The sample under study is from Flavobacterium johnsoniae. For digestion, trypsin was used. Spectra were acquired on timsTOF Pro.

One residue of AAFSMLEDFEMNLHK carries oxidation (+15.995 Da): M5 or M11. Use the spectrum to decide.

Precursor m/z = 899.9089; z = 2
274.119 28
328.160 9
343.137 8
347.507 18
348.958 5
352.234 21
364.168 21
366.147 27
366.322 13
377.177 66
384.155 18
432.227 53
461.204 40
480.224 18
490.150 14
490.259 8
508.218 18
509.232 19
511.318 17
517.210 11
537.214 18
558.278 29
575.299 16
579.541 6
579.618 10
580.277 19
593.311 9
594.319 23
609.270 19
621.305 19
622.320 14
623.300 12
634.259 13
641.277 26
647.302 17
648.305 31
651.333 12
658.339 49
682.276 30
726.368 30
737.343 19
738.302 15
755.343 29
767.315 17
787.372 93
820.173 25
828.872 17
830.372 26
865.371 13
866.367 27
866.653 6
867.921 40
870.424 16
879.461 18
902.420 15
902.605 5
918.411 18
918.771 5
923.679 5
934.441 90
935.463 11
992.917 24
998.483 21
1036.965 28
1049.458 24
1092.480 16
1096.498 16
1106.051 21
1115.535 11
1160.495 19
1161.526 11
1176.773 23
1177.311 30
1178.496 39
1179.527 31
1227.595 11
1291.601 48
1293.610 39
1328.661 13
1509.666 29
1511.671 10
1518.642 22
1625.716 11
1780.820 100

The location is M11: AAFSMLEDFEM(ox)NLHK. The assignment to M11 agrees with y5+ at 658.339, y6+ at 787.372 and y7+ at 934.441, while the assignment to M5 does not.

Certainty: confident, 99%
Fragment ions:
366.15	int. FSM
377.18	b4+
461.20	int. SMLE
480.22	a5+
508.22	b5+
593.31	a6+
621.31	b6+
658.34	y5+
755.34	y12++
787.37	y6+
828.87	y13++
865.37	b8+
934.44	y7+
1049.46	y8+
1160.50	y9-H2O+
1178.50	y9+
1227.60	y10-CH4SO+
1291.60	y10+
1509.67	y12+